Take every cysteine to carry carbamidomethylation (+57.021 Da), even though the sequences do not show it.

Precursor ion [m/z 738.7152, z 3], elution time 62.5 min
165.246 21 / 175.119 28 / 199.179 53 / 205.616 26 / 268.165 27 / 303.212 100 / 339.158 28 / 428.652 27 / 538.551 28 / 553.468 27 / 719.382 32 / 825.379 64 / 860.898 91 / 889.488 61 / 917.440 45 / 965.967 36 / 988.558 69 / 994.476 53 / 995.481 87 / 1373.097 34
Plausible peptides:
1. LLGPLADDCDGVVGLMLGDKR	0.99
Error: +2.4 ppm
Share of listed intensity explained: 70%
Backbone bonds with an ion: 10 of 20
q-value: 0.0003
Protein's organism: Mycolicibacterium smegmatis
Measured neutral mass: 2213.124 Da
Order not shown by the fragments: D7-V12, G14-L15, M16-D19
Assignments: 175.119 is y1 | 199.179 is a2 | 268.165 is LGP internal | 303.212 is y2 | 719.382 is y6 | 825.379 is y15 2+ | 860.898 is y16 2+ | 889.488 is y8 | 917.440 is y17 2+ | 965.967 is y18 2+ | 988.558 is y9 | 994.476 is y19 2+

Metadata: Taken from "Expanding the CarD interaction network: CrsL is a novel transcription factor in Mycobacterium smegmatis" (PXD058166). The sample material stems from Mycolicibacterium smegmatis. Recorded for this sample: material: cells; genotype: wild type (untagged); time: stationary phase (24 h); medium: Middlebrook 7H9 with 0.2% glycerol and 0.05% Tween 80; extract: anti-FLAG immunoprecipitation eluate. Enzyme used for proteolysis: trypsin. How were the spectra acquired? On Orbitrap Fusion Lumos, using HCD.